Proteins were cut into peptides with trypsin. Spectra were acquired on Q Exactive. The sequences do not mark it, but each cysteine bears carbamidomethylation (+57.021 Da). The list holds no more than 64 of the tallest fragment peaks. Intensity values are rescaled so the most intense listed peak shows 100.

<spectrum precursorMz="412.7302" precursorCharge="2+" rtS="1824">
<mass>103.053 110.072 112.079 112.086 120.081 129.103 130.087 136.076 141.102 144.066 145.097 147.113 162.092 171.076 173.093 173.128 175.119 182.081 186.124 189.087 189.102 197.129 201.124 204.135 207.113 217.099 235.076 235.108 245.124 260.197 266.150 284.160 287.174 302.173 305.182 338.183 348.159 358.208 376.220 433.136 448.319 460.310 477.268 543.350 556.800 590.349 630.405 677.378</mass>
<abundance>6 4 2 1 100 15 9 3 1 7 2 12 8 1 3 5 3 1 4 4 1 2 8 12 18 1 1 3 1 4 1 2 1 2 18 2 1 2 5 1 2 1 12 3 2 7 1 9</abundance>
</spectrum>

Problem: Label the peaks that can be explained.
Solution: y1 +K at 147.113, y2 +G at 204.135, y3 +T at 305.182, y4 +A at 376.220, y5 +T at 477.268, y6 +L at 590.349, y7 +S at 677.378, b2 +FS at 235.108, y1-H2O at 129.103, y1-NH3 at 130.087, y2-H2O at 186.124, y3-H2O at 287.174, y4-H2O at 358.208, b2-H2O at 217.099, a2 at 207.113, TA-CO internal at 145.097, TA internal at 173.093, SL-CO internal at 173.128, SL internal at 201.124, SLT-H2O internal at 284.160, SLT internal at 302.173, Imm-F at 120.081

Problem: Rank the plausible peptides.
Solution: FSLTATGK [99%]

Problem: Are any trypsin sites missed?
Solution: There are none.

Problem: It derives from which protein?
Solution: Large ribosomal subunit protein bL35 (rpmI, S6A961, Treponema pedis), residues 14 to 21.

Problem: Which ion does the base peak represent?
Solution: m/z 120.081 represents Imm-F, namely the immonium ion of phenylalanine.

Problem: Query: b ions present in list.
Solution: b2.